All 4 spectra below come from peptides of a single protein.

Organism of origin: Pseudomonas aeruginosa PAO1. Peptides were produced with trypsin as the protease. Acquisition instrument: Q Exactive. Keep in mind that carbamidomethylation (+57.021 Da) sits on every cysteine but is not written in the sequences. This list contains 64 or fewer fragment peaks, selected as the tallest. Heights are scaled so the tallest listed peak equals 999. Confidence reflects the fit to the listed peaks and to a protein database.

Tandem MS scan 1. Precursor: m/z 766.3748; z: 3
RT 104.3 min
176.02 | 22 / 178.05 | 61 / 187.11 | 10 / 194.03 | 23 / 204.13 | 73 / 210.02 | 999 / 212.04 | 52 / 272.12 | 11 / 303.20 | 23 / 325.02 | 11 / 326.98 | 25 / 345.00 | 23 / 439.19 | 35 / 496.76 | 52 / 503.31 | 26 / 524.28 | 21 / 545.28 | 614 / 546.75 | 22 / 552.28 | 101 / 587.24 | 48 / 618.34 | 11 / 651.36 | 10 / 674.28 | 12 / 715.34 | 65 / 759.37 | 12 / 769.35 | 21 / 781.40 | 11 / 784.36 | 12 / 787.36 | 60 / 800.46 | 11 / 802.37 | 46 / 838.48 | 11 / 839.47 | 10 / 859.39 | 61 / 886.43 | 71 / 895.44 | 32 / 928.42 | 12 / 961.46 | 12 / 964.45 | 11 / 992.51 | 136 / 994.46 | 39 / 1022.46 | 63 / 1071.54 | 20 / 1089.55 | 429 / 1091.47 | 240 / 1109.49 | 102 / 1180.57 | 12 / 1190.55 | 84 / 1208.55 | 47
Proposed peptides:
1) VDSHLYSGYSVPPNYDSLVGK - 99%
Marked peaks: 545.28 -> y10++; 1089.55 -> y10; 1091.47 -> b10-H2O; 992.51 -> y9; 1109.49 -> b10; 552.28 -> b5; 1190.55 -> b11-H2O; 204.13 -> y2; 715.34 -> b6; 1022.46 -> b9; 859.39 -> b8; 496.76 -> y9++; 587.24 -> internal-PPNYD; 1208.55 -> b11; 802.37 -> b7; 994.46 -> a9; 439.19 -> b4; 895.44 -> y8; 503.31 -> y5; 303.20 -> y3; 524.28 -> a5; 1071.54 -> y10-H2O; 1180.57 -> a11; 674.28 -> internal-PPNYDS; 784.36 -> b7-H2O; 781.40 -> y7; 618.34 -> y6; 187.11 -> a2

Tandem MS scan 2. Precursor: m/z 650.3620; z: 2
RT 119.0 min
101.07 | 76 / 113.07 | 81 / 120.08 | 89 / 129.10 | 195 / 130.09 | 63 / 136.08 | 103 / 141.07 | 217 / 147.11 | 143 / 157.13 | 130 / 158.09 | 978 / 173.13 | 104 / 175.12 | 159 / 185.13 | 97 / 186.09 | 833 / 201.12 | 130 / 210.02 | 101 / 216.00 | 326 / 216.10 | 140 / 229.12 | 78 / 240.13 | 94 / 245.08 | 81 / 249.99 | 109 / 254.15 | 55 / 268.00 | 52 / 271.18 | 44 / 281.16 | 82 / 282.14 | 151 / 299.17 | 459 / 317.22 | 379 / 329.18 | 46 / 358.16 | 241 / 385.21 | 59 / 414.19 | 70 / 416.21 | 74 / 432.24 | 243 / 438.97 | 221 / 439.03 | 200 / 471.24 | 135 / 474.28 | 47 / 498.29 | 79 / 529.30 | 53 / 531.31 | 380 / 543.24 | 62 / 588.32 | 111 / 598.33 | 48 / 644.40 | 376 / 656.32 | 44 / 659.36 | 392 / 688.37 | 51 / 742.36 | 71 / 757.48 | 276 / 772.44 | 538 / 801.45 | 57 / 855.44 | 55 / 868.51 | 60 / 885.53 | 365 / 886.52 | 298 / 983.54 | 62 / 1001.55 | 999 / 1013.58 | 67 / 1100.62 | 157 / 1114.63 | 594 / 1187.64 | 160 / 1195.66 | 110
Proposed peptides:
1) NALDELIVDGIK - 99%
Marked peaks: 1001.55 -> y9; 158.09 -> a2; 186.09 -> b2; 1114.63 -> y10; 299.17 -> b3; 531.31 -> y5; 317.22 -> y3; 644.40 -> y6; 886.52 -> y8; 757.48 -> y7; 432.24 -> y4; 358.16 -> internal-LDE; 129.10 -> y1-H2O; 282.14 -> b3-NH3; 147.11 -> y1; 471.24 -> internal-LDEL; 157.13 -> internal-AL-CO; 201.12 -> internal-LD-CO; 185.13 -> internal-AL; 281.16 -> b3-H2O; 245.08 -> internal-DE; 229.12 -> internal-LD; 414.19 -> b4; 130.09 -> y1-NH3; 983.54 -> y9-H2O; 543.24 -> b5; 868.51 -> y8-H2O; 385.21 -> internal-IVDG; 656.32 -> b6; 271.18 -> a3

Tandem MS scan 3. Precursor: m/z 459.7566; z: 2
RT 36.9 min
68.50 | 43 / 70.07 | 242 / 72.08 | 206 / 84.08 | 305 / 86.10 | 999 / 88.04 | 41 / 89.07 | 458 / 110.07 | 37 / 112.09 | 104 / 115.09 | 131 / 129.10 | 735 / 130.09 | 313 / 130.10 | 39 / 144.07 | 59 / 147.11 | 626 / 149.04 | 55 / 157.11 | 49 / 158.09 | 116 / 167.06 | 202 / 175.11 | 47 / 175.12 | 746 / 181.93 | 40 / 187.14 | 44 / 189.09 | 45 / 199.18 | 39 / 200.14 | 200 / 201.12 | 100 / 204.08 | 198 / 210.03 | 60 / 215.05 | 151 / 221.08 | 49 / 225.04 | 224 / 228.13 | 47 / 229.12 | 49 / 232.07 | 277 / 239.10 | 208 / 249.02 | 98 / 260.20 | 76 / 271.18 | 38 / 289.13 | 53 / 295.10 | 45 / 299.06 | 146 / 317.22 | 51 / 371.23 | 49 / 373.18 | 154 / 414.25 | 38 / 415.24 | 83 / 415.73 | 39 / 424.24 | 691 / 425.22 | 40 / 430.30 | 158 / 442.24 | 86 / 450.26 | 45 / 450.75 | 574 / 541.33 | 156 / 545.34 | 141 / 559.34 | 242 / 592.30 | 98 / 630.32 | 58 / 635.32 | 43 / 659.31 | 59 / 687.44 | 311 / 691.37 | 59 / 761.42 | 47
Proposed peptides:
1) ACKELGIK - 99%
Marked peaks: 86.10 -> imm(L/I); 129.10 -> y1-H2O; 424.24 -> y7++; 147.11 -> y1; 450.75 -> p-H2O++; 130.09 -> y1-NH3; 687.44 -> y6; 84.08 -> imm(K-NH3); 232.07 -> b2; 559.34 -> y5; 204.08 -> a2; 430.30 -> y4; 541.33 -> y5-H2O; 415.24 -> y7-H2O++; 260.20 -> y2; 659.31 -> b6; 289.13 -> internal-CK; 317.22 -> y3; 371.23 -> internal-KEL; 415.73 -> y7-NH3++; 271.18 -> y5-H2O++

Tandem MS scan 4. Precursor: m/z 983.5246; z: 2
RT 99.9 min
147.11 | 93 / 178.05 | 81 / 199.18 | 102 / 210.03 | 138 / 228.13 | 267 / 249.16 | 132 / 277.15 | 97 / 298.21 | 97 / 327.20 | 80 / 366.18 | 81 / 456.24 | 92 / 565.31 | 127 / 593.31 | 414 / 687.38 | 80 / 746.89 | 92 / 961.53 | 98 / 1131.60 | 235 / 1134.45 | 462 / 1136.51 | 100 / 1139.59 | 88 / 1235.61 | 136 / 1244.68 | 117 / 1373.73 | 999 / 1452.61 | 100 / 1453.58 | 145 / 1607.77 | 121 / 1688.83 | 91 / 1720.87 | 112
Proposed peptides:
1) VQVEHPVSEMVTGVDIVK - 99%
Marked peaks: 1373.73 -> y13; 593.31 -> b5; 228.13 -> b2; 1235.61 -> b11; 565.31 -> a5; 1607.77 -> b15; 1720.87 -> b16; 961.53 -> y9; 147.11 -> y1; 746.89 -> b14++; 456.24 -> b4; 366.18 -> internal-VEH; 327.20 -> b3; 687.38 -> y13++

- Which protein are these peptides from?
  Biotin carboxylase (accC, P37798).

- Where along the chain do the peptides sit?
  ACKELGIK (20-27), VQVEHPVSEMVTGVDIVK (293-310), VDSHLYSGYSVPPNYDSLVGK (367-387), NALDELIVDGIK (404-415).

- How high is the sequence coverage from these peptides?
  In residues: 59 of 449, or 13%.